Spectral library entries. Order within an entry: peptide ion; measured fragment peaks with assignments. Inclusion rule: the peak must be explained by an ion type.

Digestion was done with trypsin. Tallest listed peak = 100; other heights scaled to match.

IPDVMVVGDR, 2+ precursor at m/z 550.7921
```
1) 86.097,69 = L/I immonium
2) 158.092,2 = y1-NH3
3) 175.119,30 = y1
4) 183.149,18 = a2
5) 185.092,26 = internal PD-CO
6) 187.108,10 = internal DV-CO
7) 203.121,4 = internal VM-CO
8) 211.144,10 = b2
9) 213.087,100 = internal PD
10) 215.102,2 = internal DV
11) 231.117,2 = internal VM
12) 290.146,2 = y2
13) 312.155,74 = internal PDV
14) 326.172,22 = b3
15) 330.140,3 = y3-NH3
16) 330.184,2 = internal VMV
17) 346.144,2 = internal DVM
18) 347.167,33 = y3
19) 397.244,12 = a4
20) 425.239,8 = b4
21) 429.208,2 = y4-NH3
22) 443.196,23 = internal PDVM
23) 445.214,1 = internal DVMV
24) 446.236,61 = y4
25) 494.250,74 = y9(2+)
26) 542.264,14 = internal PDVMV
27) 545.304,65 = y5
28) 556.280,2 = b5
29) 641.333,2 = internal PDVMVV
30) 655.351,2 = b6
31) 676.345,93 = y6
32) 775.413,54 = y7
33) 890.440,38 = y8
34) 987.495,10 = y9
```
Match confidence: very strong

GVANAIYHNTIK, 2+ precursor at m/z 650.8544
```
1) 110.072,63 = H immonium
2) 129.102,100 = a2
3) 130.086,15 = y1-NH3
4) 136.076,3 = Y immonium
5) 147.113,31 = y1
6) 157.097,23 = b2
7) 158.092,5 = internal AN-CO
8) 186.087,25 = internal AN
9) 228.135,7 = b3
10) 257.124,20 = internal ANA
11) 260.197,4 = y2
12) 273.135,15 = internal YH-CO
13) 299.171,5 = internal NAI
14) 301.129,17 = internal YH
15) 325.153,4 = b4-NH3
16) 342.175,5 = b4
17) 361.245,3 = y3
18) 396.188,4 = b5-NH3
19) 413.214,13 = b5
20) 475.288,15 = y4
21) 509.271,5 = b6-NH3
22) 572.807,13 = y10(2+)
23) 573.309,15 = y10(2+) 13C
24) 595.326,4 = y5-NH3
25) 612.352,22 = y5
26) 775.410,68 = y6
27) 888.499,30 = y7
28) 959.531,24 = y8
```
Match confidence: very strong